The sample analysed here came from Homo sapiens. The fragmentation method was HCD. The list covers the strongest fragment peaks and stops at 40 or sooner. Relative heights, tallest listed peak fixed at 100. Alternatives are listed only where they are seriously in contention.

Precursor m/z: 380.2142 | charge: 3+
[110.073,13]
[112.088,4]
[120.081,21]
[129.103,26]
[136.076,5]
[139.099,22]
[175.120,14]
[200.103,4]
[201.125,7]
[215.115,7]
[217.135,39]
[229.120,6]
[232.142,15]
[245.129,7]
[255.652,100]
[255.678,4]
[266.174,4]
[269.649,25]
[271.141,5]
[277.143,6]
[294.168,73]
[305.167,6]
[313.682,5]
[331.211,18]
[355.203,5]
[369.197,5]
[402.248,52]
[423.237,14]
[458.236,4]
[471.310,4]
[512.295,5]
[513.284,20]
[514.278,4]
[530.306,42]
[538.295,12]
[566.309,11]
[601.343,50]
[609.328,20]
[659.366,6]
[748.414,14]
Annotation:
ion	m/z
immonium H	110.073
immonium R-NH3	112.088
immonium F	120.081
y1	175.120
internal-AQ	200.103
y2-NH3	215.115
internal-PF-CO	217.135
y2	232.142
internal-PF	245.129
a2	266.174
b4^2	269.649
internal-AQA	271.141
b2-NH3	277.143
b2	294.168
b5^2	305.167
y3	331.211
b6^2	369.197
y4	402.248
y8^2	423.237
y5-NH3	513.284
y5	530.306
b4	538.295
y6	601.343
b5	609.328
y7	748.414
Candidates, best first:
1. RHPFAQAVGR | very strong, 99%
Calculated mass: 1137.6156 Da
Intensity explained: 70%
Backbone bonds with an ion: 8 of 9
Protein: Isocitrate dehydrogenase [NAD] subunit beta, mitochondrial (IDH3B, O43837)
Position in protein: 308-317